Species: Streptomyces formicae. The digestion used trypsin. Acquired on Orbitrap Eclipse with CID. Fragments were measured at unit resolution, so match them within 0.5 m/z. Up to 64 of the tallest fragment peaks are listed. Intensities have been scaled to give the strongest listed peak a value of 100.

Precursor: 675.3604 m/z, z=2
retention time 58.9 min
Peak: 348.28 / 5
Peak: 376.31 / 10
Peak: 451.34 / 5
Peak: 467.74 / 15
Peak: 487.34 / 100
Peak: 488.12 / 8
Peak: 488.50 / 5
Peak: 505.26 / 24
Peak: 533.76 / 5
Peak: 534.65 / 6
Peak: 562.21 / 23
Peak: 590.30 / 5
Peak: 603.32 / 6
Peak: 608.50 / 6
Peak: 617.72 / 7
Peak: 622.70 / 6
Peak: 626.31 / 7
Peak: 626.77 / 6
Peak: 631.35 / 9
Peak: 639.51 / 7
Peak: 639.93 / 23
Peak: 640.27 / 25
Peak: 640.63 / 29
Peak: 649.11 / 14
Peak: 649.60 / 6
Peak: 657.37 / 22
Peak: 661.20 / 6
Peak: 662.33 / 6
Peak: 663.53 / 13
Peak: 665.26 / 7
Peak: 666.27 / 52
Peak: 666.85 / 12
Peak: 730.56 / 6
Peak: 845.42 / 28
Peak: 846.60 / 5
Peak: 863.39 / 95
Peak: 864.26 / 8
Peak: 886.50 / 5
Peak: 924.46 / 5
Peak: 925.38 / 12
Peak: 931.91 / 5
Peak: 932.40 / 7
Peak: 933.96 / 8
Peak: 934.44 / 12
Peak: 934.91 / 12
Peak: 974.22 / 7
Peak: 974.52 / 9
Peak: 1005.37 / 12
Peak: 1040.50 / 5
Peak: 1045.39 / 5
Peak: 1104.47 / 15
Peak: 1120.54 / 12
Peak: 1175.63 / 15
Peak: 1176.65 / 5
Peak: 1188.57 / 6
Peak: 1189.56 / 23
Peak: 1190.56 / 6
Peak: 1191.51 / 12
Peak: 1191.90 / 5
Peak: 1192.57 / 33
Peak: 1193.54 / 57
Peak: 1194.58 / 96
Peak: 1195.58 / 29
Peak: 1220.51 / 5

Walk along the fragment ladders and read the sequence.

The precursor at m/z 675.3604 with charge 2+ has a neutral mass of 1348.706 Da.

y ladder as read from the C-terminus, with water plus a proton (19.018) as the base:
y ion 487.34: +468.32 = a gap, not read here
y ion 845.42: +358.08 = a gap, not read here
y ion 974.52: +129.10 = E
End of the y ladder to MH+: 375.19 = A with the terminal +304.21

Starting from a proton (1.007), the b series reads from the N-terminus:
b1 376.31: +375.30 = A with the terminal +304.21
b2 505.26: +128.95 = E
b3 562.21: +56.95 = G
b5 863.39: +301.18 = a gap (could be D + W, in either order)
b6 934.44: +71.05 = A
b7 1005.37: +70.93 = A
b8 1104.47: +99.10 = V
b9 1175.63: +71.16 = A
From the last b ion to the whole peptide (MH+ - H2O): 156.07 = R

The steps fix (tmtpro)-AEG{301.18}AAVAR, where a mass stands for residues that they leave open.

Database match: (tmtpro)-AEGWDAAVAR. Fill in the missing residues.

Gap 301.18 -> WD (301.106)
The whole peptide comes to 1348.706 Da, against 1348.706 measured.

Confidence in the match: 99%
Identified fragments:
  348.28 a(1)
  376.31 b(1)
  487.34 y(5)
  505.26 b(2)
  562.21 b(3)
  666.27 precursor-H2O++
  845.42 y(8)
  846.60 y(8) isotope
  863.39 b(5)
  864.26 b(5) isotope
  934.44 b(6)
  974.52 y(9)
  1005.37 b(7)
  1104.47 b(8)
  1175.63 b(9)
  1176.65 b(9) isotope